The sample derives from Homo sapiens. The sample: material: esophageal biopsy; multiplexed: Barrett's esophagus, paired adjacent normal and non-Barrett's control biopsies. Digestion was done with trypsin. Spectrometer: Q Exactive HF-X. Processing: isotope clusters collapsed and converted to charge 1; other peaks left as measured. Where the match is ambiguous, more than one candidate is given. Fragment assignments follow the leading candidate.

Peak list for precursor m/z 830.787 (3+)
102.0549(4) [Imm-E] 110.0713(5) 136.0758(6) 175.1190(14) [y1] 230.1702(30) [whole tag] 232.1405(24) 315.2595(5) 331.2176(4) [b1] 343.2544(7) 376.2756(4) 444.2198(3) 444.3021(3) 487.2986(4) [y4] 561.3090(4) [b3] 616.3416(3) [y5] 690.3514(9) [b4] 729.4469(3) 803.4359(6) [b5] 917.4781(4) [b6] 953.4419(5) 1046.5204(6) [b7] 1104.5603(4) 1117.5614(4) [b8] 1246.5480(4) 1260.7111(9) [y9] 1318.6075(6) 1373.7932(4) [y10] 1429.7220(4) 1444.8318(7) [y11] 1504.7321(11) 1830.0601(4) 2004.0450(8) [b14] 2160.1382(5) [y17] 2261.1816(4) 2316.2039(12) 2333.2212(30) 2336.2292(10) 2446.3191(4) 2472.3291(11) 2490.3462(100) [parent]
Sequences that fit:
1) [+229.1629]-TTEELNEALSAK[+229.1629]EEIAQR, 0.99
Modifications: a TMT 6/10/11-plex tag on the N-terminus and a TMT 6/10/11-plex tag on K12; Bonds covered: 11 of 17; From protein: Protein Hook homolog 3 (HOOK3, Q86VS8); Protein's organism: Homo sapiens; Neutral mass: 2489.339 Da